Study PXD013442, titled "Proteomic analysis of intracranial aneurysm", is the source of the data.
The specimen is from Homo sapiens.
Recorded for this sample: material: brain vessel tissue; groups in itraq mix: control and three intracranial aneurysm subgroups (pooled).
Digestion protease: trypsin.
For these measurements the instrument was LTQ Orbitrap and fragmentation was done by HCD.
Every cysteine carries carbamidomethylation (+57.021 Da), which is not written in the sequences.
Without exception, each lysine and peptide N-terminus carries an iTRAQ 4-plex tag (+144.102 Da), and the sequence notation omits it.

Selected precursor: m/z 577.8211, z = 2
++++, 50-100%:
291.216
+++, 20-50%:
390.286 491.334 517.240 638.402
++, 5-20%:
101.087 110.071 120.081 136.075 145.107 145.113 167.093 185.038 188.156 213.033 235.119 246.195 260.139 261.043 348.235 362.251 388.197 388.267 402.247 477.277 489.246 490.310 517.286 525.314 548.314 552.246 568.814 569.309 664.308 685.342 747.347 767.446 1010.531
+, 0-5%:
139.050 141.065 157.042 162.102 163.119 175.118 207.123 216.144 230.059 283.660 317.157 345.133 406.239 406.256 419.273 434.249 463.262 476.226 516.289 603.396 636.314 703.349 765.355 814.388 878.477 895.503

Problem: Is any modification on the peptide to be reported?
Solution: No modifications to list.

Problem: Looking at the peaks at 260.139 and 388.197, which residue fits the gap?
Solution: The difference is 128.058, which corresponds to glutamine (Q), residue mass 128.059.

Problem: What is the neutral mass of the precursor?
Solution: It comes to 1153.628 Da, via (m/z − 1.00728) × 2.

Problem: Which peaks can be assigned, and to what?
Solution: 291.216 = y1+ +K; 390.286 = y2+ +V; 491.334 = y3+ +T; 638.402 = y4+ +F; 767.446 = y5+ +E; 895.503 = y6+ +Q; 260.139 = b1+ +D; 388.197 = b2+ +Q; 517.240 = b3+ +E; 664.308 = b4+ +F; 765.355 = b5+ +T; 878.477 = y6-NH3+; 747.347 = b5-H2O+; 489.246 = a3+; 636.314 = a4+; 568.814 = p-H2O++; 569.309 = p-NH3++; 120.081 = immonium F

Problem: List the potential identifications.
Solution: DQEFTVK
Confidence: firm
Close rivals: none in contention

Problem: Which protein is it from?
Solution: Filamin-A (FLNA, P21333), residues 988 to 994.

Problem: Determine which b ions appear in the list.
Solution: b1, b2, b3, b4 and b5.